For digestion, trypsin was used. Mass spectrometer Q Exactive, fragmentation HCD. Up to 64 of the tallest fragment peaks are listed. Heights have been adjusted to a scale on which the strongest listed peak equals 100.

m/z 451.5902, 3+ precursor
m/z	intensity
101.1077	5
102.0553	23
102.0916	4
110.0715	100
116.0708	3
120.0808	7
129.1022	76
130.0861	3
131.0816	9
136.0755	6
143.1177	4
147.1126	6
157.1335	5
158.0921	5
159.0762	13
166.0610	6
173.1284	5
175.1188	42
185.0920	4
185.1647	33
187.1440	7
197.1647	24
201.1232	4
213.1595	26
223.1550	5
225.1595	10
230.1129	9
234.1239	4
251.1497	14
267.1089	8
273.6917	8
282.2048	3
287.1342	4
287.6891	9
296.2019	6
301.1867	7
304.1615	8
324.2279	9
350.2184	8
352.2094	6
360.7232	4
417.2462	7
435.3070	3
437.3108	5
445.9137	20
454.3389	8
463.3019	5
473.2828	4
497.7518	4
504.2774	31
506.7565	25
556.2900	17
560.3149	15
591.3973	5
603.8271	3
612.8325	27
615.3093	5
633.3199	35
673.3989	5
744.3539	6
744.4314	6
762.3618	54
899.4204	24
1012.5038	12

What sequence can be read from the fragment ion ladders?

At charge 3+, a precursor m/z of 451.5902 gives a neutral mass of 1351.749 Da.

From a start of water plus a proton (19.018), the y ions read from the C-terminal end:
y1 175.1188: +156.1010 = R
y2 304.1615: +129.0427 = E
y3 417.2462: +113.0847 = L/I
y4 504.2774: +87.0312 = S
y5 633.3199: +129.0425 = E
y6 762.3618: +129.0419 = E
y7 899.4204: +137.0586 = H
y8 1012.5038: +113.0834 = L/I
End of the y ladder to MH+: 340.25 = a gap (residues unknown)

b ladder from the N-terminus, baseline proton = 1.007:
b 454.3389: +453.3316 = a gap (residues unknown)
b 591.3973: +137.0584 = H

Reading, N- to C-terminus: {340.25}LHEESLER (unresolved stretches are given as masses). Any L could be I.

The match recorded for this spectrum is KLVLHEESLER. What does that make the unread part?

340.25 Da is KLV, whose residues add up to 340.247.
Total: 1351.746 Da calculated, 1351.749 Da from the precursor.

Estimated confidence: confident
Explained peaks:
mz,ion
175.1188,y1
304.1615,y2
417.2462,y3
504.2774,y4
633.3199,y5
762.3618,y6
899.4204,y7
1012.5038,y8
506.7565,y8 2+
556.2900,y9 2+
612.8325,y10 2+
454.3389,b4
591.3973,b5
296.2019,b5 2+
360.7232,b6 2+
158.0921,y1-NH3
287.1342,y2-NH3
615.3093,y5-H2O
744.3539,y6-H2O
497.7518,y8-H2O 2+
603.8271,y10-H2O 2+
225.1595,b2-NH3
324.2279,b3-NH3
437.3108,b4-NH3
287.6891,b5-NH3 2+
352.2094,b6-NH3 2+
101.1077,a1
445.9137,precursor-NH3 3+
173.1284,int SL-CO
185.1647,int LV-CO
201.1232,int SL
213.1595,int LV
223.1550,int LH-CO
251.1497,int LH
267.1089,int HE
350.2184,int VLH
463.3019,int LVLH
102.0553,immonium E
110.0715,immonium H